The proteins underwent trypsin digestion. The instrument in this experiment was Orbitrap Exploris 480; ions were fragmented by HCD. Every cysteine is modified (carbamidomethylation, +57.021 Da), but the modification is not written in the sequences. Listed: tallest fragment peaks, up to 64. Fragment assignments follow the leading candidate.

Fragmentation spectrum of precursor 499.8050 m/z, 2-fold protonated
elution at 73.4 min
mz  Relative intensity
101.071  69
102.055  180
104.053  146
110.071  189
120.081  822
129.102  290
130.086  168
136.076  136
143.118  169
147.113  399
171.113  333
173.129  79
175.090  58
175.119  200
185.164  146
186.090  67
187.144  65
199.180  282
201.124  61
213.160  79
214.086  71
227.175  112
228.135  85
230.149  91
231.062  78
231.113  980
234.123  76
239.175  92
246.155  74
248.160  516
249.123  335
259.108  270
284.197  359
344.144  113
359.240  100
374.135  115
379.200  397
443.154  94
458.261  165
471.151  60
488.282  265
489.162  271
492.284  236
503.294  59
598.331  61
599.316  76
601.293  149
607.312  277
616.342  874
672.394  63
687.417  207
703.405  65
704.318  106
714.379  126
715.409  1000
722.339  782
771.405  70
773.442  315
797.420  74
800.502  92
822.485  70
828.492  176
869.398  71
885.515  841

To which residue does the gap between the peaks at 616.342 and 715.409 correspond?
Gap: 99.067 | Match: valine (V) | Residue mass: 99.068

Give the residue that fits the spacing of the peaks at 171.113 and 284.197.
Difference 113.084, in line with leucine or isoleucine (L/I) (residue mass 113.084).

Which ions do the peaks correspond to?
175.119 -> y1+ | 246.155 -> y2+ | 359.240 -> y3+ | 488.282 -> y4+ | 616.342 -> y5+ | 715.409 -> y6+ | 828.492 -> y7+ | 885.515 -> y8+ | 171.113 -> b2+ | 284.197 -> b3+ | 598.331 -> y5-H2O+ | 599.316 -> y5-NH3+ | 143.118 -> a2+ | 101.071 -> Imm-Q | 102.055 -> Imm-E

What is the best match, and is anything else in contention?
IGIVQEIAR (0.99)
Looks chimeric with: EFDDLMTK, charge 2, m/z 499.73; its peaks: 147.113 -> y1+ | 248.160 -> y2+ | 379.200 -> y3+ | 492.284 -> y4+ | 607.312 -> y5+ | 722.339 -> y6+